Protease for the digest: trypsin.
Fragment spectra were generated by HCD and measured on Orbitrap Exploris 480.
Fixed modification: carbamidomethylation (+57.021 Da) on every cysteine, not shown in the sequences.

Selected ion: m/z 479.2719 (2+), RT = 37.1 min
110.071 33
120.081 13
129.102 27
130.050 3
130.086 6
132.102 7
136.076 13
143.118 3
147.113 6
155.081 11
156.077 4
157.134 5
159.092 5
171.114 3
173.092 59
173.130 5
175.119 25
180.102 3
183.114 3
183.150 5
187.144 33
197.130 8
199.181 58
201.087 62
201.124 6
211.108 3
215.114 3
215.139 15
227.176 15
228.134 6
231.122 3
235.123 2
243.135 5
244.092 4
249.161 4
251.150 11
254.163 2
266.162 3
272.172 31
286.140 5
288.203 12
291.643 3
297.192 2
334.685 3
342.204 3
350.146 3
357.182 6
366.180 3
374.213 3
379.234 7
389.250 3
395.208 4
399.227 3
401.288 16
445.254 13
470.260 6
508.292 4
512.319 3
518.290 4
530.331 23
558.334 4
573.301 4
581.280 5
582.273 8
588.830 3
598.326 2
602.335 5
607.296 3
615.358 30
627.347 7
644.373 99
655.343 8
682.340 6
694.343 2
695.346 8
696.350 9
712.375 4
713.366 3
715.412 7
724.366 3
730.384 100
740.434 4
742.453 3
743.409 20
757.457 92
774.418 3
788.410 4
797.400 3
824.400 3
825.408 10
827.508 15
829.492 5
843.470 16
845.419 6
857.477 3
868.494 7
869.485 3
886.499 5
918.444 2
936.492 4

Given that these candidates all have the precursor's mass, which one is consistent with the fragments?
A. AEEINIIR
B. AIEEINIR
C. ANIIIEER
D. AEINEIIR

The answer is AEINEIIR, option D. Per candidate, the matched b and y ions number 7 for A, 4 for B, 2 for C and 9 for D.

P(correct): 99%
What each peak is:
175.119	y1
288.203	y2
401.288	y3
530.331	y4
644.373	y5
757.457	y6
379.234	y6++
886.499	y7
201.087	b2
512.319	y4-H2O
627.347	y5-NH3
740.434	y6-NH3
868.494	y7-H2O
173.092	a2
470.260	INEI internal